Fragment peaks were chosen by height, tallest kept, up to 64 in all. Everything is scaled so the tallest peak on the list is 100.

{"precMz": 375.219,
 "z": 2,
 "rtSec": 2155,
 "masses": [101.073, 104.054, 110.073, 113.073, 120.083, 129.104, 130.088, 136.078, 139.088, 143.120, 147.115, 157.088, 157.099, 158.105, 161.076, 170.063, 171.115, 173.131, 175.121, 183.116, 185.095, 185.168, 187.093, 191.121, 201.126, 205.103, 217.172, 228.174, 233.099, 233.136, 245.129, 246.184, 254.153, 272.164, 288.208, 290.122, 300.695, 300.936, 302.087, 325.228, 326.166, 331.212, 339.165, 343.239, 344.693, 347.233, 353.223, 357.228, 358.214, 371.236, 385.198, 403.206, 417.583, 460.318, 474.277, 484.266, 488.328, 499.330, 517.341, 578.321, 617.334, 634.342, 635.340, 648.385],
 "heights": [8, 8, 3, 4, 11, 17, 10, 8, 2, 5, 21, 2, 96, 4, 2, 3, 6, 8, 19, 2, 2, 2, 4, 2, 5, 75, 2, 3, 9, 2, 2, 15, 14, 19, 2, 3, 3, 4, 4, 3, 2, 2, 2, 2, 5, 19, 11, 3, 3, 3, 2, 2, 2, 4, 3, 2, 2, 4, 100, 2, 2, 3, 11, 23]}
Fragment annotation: 104.05: M immonium | 129.10: y1-H2O+ | 130.09: y1-NH3+ | 143.12: internal GI-CO | 147.12: y1+ | 171.12: internal GI | 173.13: internal TV-CO | 183.12: internal TV-H2O | 201.13: internal TV | 205.10: a2+ | 228.17: y2-H2O+ | 233.10: b2+ | 246.18: y2+ | 254.15: internal GIT-H2O | 272.16: internal GIT | 290.12: b3+ | 347.23: y3+ | 371.24: internal GITV | 385.20: b4-H2O+ | 403.21: b4+ | 460.32: y4+ | 499.33: y5-H2O+ | 517.34: y5+ | 648.39: y6+
Call: TMGITVK
Match confidence: almost certain
Modifications: none
Chemical formula: C32H60N8O10S
Calculated monoisotopic mass: 748.4153 Da
Bonds covered: 6 of 6
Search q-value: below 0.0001
Neutral mass: 748.423 Da

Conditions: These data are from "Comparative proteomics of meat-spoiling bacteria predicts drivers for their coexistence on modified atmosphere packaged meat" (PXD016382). Sample details: material: bacterial cells; medium: meat simulation medium; time: exponential growth phase. The protein sample was treated with trypsin for digestion. How were the spectra acquired? On Q Exactive HF-X, using HCD.